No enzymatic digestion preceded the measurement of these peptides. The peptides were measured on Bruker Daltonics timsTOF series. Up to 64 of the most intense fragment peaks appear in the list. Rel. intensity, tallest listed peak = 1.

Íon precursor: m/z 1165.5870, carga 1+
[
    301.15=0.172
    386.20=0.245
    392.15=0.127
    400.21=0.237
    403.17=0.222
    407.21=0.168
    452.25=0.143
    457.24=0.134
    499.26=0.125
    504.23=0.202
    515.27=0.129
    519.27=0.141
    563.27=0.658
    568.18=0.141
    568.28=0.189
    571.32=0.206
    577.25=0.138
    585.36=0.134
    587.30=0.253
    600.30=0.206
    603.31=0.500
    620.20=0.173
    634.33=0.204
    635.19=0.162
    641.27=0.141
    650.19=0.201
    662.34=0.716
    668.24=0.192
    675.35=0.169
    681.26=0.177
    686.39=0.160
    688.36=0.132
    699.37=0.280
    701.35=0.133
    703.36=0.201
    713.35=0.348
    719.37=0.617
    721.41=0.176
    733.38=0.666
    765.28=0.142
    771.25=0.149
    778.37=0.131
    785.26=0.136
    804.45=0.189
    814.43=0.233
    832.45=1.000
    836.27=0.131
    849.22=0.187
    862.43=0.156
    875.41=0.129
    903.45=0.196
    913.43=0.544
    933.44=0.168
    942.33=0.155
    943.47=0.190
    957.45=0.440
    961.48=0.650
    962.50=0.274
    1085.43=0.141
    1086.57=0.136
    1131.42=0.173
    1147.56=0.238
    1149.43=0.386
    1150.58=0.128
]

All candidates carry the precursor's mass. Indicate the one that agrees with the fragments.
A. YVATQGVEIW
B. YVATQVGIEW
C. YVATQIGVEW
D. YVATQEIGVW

Result: B, YVATQVGIEW. Matched ions (b and y): 6 for A, 8 for B, 6 for C and 6 for D.

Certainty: 0.99
Annotated peaks: internal ATQ at 301.15, internal TQVG at 386.20, internal VATQ at 400.21, y4 at 504.23, b5 at 563.27, y5 at 603.31, b6 at 662.34, b7-H2O at 701.35, y6-H2O at 713.35, b7 at 719.37, a8 at 804.45, b8-H2O at 814.43, b8 at 832.45, y8 at 903.45, b9-H2O at 943.47, b9 at 961.48, b9 isotope at 962.50, prec-H2O at 1147.56